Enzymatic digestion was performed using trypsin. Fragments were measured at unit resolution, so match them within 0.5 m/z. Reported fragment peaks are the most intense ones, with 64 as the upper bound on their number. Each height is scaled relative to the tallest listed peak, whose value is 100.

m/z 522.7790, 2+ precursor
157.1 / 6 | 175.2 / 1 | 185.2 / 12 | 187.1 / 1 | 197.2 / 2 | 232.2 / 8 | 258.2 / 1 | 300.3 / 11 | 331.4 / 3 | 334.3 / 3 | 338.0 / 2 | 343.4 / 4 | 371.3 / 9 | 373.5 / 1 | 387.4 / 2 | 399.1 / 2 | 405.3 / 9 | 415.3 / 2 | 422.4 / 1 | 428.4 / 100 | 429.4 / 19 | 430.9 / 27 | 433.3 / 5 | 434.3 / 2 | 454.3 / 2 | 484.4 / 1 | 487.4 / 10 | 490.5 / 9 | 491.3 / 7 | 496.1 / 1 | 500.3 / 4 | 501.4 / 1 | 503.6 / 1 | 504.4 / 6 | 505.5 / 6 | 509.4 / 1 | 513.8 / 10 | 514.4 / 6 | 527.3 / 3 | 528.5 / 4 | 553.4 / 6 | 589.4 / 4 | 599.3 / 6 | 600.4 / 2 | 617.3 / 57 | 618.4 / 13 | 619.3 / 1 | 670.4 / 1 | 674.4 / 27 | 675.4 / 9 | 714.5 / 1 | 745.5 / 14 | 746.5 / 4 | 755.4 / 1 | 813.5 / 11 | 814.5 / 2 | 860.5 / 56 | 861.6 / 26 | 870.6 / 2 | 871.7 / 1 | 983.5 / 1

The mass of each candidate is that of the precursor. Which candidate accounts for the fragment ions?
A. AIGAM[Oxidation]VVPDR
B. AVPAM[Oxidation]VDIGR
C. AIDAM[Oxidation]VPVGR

C (AIDAM[Oxidation]VPVGR).

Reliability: almost certain
Peak annotations: 175.2 (y1), 232.2 (y2), 331.4 (y3), 428.4 (y4), 527.3 (y5), 674.4 (y6), 745.5 (y7), 860.5 (y8), 430.9 (y8++), 487.4 (y9++), 185.2 (b2), 300.3 (b3), 371.3 (b4), 617.3 (b6), 813.5 (b8), 500.3 (b5-H2O), 599.3 (b6-H2O), 343.4 (a4), 589.4 (a6), 513.8 (p-H2O++), 429.4 (y4 M+1), 501.4 (b5-H2O M+1), 600.4 (b6-H2O M+1), 618.4 (b6 M+1), 675.4 (y6 M+1), 746.5 (y7 M+1), 814.5 (b8 M+1), 861.6 (y8 M+1)